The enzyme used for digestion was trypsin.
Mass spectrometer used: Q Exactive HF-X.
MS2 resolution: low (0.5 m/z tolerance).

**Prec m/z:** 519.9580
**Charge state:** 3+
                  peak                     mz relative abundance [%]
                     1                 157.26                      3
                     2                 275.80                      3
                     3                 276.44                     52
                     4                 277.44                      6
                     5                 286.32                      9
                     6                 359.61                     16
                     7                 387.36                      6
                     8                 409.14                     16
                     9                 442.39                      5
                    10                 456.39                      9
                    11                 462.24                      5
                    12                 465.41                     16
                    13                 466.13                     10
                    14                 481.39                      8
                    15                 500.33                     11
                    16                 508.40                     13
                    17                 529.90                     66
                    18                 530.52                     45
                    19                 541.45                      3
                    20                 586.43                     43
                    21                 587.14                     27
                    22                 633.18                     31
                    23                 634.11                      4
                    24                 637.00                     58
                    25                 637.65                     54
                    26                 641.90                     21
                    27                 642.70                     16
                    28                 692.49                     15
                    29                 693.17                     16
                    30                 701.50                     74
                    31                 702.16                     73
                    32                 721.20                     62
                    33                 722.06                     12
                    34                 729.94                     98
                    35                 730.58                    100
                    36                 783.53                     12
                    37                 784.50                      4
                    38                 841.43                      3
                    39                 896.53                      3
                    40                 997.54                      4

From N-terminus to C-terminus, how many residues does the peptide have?
Residue count: 14.

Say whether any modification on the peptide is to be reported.
None to report.

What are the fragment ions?
y(2) 276.44, y(6)(2+) 359.61, y(7)(2+) 409.14, y(8)(2+) 465.41, y(9)(2+) 529.90, y(10)(2+) 586.43, y(11)(2+) 637.00, y(12)(2+) 701.50, y(13)(2+) 729.94, b(3) 286.32, b(4) 387.36, b(5) 500.33, b(8) 841.43, b(12)(2+) 641.90, y(8)-H2O(2+) 456.39, b(13)(2+) or y(12)-H2O(2+) 692.49

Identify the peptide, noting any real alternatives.
VGETIEIVGIRDTR
Posterior probability: 99%

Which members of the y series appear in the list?
y2, y6, y7, y8, y9, y10, y11, y12 and y13.